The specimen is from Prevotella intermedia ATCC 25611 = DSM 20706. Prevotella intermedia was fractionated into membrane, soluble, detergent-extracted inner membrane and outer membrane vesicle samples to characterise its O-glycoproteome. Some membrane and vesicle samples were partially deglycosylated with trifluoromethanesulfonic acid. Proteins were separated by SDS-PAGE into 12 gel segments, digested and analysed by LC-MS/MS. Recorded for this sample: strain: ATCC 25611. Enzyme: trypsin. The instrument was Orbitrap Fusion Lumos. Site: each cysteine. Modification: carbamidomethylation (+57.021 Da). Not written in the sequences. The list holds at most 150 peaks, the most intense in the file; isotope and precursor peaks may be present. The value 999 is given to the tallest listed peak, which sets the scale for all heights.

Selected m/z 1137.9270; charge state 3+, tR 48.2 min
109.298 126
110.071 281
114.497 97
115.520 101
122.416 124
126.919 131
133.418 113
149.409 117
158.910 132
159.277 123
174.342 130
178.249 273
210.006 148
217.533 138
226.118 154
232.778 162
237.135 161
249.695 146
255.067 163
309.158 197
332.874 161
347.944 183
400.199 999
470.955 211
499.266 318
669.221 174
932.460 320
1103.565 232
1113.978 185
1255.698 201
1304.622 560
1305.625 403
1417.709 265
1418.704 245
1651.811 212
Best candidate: VYHVFLDKPVTPQTLQQISDGIELEDGEIK, 60%; another sequence or form, 40%
Neutral mass: 3410.759 Da
Peak assignments: 932.460: y8, 1304.622: y12, 1417.709: y13, 400.199: b3, 499.266: b4, 110.071: imm. H, 1305.625: y12 iso1, 1418.704: y13 iso1